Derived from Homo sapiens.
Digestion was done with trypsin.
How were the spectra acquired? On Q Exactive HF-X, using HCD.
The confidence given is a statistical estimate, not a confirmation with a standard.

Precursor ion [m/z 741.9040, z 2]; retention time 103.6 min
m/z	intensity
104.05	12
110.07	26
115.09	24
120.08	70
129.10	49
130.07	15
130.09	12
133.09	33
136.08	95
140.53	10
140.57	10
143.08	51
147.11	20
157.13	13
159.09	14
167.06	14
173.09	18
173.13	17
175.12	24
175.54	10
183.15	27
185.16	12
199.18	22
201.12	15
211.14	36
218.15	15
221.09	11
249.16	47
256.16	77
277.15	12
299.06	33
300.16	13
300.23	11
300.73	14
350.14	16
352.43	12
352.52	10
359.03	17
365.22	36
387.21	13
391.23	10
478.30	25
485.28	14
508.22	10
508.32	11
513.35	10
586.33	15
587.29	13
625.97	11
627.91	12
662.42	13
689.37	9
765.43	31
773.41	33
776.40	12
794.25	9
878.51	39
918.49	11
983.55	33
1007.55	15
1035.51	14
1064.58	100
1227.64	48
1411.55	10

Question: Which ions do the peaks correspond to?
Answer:
- 147.11: y1
- 218.15: y2
- 365.22: y3
- 478.30: y4
- 662.42: y6
- 765.43: y7
- 878.51: y8
- 1007.55: y9
- 1064.58: y10
- 1227.64: y11
- 143.08: b2
- 256.16: b3
- 129.10: y1-H2O
- 130.09: y1-NH3
- 201.12: y2-NH3
- 587.29: b6-H2O
- 115.09: a2
- 221.09: internal YG
- 249.16: internal LY-CO
- 277.15: internal LY
- 350.14: internal YGE
- 120.08: immonium F
- 136.08: immonium Y

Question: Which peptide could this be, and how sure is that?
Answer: AALYGELCALLFAK [99%]